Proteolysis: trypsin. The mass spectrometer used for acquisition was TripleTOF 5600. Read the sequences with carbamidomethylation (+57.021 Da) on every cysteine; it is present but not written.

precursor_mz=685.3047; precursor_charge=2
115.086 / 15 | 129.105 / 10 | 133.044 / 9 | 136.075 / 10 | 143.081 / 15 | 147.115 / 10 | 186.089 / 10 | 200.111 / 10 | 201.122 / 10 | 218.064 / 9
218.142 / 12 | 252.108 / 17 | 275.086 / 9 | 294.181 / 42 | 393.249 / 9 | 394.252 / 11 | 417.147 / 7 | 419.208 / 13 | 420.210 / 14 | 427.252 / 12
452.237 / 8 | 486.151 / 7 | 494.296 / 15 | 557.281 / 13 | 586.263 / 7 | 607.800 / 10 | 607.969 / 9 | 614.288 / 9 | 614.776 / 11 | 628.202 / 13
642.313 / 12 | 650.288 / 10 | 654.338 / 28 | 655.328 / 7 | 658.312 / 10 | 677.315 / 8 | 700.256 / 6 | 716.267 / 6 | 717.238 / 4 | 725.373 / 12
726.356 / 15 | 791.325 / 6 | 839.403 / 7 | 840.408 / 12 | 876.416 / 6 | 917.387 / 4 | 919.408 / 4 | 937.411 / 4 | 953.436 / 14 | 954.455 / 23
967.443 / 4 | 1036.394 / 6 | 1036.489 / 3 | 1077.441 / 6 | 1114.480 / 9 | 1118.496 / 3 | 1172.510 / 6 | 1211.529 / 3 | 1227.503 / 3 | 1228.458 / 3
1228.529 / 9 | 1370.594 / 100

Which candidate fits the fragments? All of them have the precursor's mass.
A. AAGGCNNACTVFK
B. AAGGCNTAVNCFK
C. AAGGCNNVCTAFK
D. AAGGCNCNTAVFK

A, i.e. AAGGCNNACTVFK. b and y ions matched to peaks: 13 for A, 8 for B, 9 for C and 9 for D.

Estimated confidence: high
Peak labels: 294.181 y2, 654.338 y5, 115.086 a2, 143.081 b2, 494.296 y4, 953.436 y8, 420.210 y7^2, 628.202 b7-NH3, 725.373 y6, 147.115 y1, 393.249 y3, 133.044 imm. C(cam), 417.147 b5, 839.403 y7, 716.267 b8, 1227.503 y11